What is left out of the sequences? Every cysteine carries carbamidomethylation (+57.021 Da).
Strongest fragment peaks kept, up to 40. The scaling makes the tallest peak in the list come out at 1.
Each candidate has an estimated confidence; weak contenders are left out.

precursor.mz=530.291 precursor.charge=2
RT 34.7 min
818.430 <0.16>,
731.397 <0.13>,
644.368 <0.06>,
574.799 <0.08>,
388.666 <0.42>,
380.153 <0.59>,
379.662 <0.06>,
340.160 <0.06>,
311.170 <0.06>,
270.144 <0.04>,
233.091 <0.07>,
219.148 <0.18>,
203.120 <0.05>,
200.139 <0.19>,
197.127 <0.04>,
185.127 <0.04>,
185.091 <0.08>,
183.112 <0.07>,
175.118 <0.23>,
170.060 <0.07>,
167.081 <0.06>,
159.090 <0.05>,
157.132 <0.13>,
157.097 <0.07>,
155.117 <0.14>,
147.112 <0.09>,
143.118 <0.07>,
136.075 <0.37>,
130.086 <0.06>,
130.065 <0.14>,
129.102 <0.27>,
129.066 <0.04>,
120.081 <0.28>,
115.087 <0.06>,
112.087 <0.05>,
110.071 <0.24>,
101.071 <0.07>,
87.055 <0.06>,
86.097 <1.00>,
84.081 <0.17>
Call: AGLSSLPSATR
Confidence: 99%
Modified residues: none | Formula: C44H78N14O16 | Theoretical neutral mass: 1058.5720 Da | Share of listed intensity explained: 30% | Bonds covered: 5 of 10 | From protein: YkgJ family cysteine cluster protein (NITMOv2_4348, A0A0K2GIM8) | Location: 55-65 | Observed mass: 1058.567 Da | Stretches of unproven order: A1-G2, L6-T10
Fragment matches:
86.097: immonium L/I
101.071: a2
112.087: immonium R-17
129.066: b2
175.118: y1
311.170: b4-18
644.368: y6
731.397: y7
818.430: y8

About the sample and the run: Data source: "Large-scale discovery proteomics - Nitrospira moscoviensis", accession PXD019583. Sample species: Nitrospira moscoviensis. Conditions of this sample: run type: fraction series; strain: M-1; genome: NZ_CP011801.1; material: cells; medium: NOB mineral salts medium with nitrite; setting: membrane bioreactor, steady state; extract: soluble protein fraction, high pH reversed-phase fractionated; fraction: high pH fraction 4. Digested with trypsin. Data acquired on Q Exactive.